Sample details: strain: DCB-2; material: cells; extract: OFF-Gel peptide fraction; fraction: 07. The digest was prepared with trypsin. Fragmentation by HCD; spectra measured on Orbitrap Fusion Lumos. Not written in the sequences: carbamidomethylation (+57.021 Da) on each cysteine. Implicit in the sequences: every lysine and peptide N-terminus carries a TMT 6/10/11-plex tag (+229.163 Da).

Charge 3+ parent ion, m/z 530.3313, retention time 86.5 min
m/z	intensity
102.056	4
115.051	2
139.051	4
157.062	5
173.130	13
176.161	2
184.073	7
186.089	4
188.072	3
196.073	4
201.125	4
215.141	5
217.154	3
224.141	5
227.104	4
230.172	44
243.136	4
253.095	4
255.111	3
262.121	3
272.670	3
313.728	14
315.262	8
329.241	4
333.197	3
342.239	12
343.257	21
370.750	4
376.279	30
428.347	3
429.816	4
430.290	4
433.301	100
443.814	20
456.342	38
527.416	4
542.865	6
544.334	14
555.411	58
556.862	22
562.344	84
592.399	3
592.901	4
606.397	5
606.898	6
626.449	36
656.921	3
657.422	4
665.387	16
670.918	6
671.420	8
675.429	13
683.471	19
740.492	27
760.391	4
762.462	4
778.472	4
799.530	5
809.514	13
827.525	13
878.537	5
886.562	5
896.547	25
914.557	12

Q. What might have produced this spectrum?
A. IIVAGGSSLEGK (0.99)

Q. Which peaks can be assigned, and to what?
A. 102.056 = E immonium, 115.051 = internal-GG, 173.130 = internal-SL-28, 186.089 = internal-AGG, 201.125 = internal-SL, 215.141 = internal-LE-28, 217.154 = y2^2, 230.172 = tag ion, 243.136 = internal-LE, 272.670 = y3-18^2, 315.262 = a1, 343.257 = b1, 376.279 = y1, 428.347 = a2, 433.301 = y2, 456.342 = b2, 527.416 = a3, 544.334 = y3-18, 555.411 = b3, 562.344 = y3, 626.449 = b4, 657.422 = y4-18, 675.429 = y4, 683.471 = b5, 740.492 = b6, 762.462 = y5, 799.530 = a7, 809.514 = b7-18, 827.525 = b7, 886.562 = a8, 896.547 = b8-18, 914.557 = b8

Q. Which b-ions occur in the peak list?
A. b1, b2, b3, b4, b5, b6, b7 and b8.